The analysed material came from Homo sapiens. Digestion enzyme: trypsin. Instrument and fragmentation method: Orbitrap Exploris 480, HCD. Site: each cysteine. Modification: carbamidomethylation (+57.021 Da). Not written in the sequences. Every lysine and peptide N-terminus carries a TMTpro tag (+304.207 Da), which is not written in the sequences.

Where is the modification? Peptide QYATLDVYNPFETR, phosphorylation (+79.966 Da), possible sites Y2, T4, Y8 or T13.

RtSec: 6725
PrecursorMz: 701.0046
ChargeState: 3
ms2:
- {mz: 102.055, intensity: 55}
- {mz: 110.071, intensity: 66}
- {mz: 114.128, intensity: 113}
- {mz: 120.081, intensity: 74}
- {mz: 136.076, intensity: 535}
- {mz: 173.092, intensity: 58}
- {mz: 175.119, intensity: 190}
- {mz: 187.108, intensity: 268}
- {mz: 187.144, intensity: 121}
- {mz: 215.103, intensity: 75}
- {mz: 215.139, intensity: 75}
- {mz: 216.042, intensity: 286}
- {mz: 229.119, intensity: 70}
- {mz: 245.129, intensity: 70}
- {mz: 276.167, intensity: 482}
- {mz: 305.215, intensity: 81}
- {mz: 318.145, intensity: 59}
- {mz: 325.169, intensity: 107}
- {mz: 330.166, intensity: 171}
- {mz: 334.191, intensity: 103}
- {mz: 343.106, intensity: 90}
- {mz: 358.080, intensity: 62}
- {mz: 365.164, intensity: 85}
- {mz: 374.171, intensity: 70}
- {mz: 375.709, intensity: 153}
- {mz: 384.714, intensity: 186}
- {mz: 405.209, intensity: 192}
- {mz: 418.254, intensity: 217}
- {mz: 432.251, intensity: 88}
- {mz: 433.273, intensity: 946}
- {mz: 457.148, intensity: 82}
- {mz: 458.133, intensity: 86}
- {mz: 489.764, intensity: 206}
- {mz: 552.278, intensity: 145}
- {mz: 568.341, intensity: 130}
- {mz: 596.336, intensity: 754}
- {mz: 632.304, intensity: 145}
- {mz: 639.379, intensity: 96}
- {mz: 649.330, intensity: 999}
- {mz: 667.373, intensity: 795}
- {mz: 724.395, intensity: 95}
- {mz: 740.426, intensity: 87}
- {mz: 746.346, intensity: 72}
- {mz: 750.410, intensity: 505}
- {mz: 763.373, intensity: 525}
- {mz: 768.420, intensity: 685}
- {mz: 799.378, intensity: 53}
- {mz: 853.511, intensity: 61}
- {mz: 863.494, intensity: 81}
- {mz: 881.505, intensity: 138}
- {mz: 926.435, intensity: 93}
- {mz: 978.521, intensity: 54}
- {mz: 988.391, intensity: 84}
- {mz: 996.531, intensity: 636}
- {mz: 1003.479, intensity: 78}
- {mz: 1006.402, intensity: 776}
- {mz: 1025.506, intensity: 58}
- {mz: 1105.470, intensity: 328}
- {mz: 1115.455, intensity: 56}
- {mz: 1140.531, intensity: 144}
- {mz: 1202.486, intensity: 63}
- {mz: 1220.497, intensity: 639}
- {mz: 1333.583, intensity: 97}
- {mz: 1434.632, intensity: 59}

Localized to Y8: QYATLDVY[+79.9663]NPFETR. Agreement with b4 at 768.420, y7 at 1006.402 and y9 at 1220.497 is found for Y8 but not for T4. The observation of y2 at 276.167, y5 at 649.330 and y6 at 763.373 is consistent with Y8 and inconsistent with T13. b2 at 596.336, b3 at 667.373 and y7 at 1006.402 can be matched with the modification on Y8, but not with it on Y2.

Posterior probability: 99%
Fragment assignments: 175.119 = y1, 276.167 = y2, 405.209 = y3, 552.278 = y4, 649.330 = y5, 325.169 = y5^2, 763.373 = y6, 1006.402 = y7, 1105.470 = y8, 1220.497 = y9, 1333.583 = y10, 1434.632 = y11, 433.273 = b1, 596.336 = b2, 667.373 = b3, 768.420 = b4, 881.505 = b5, 996.531 = b6, 632.304 = y5-NH3, 746.346 = y6-NH3, 988.391 = y7-H2O, 1202.486 = y9-H2O, 750.410 = b4-H2O, 863.494 = b5-H2O, 978.521 = b6-H2O, 568.341 = a2, 639.379 = a3, 740.426 = a4, 853.511 = a5, 173.092 = int. AT, 187.108 = int. DV-CO, 187.144 = int. TL-CO, 215.103 = int. DV, 215.139 = int. TL, 229.119 = int. LD, 245.129 = int. PF, 330.166 = int. TLD, 343.106 = int. VY[+79.9663], 358.080 = int. Y[+79.9663]N, 374.171 = int. PFE, 457.148 = int. VY[+79.9663]N, 458.133 = int. DVY[+79.9663], 102.055 = Imm-E, 120.081 = Imm-F, 136.076 = Imm-Y, 216.042 = Imm-Y(ph), 305.215 = cleaved tag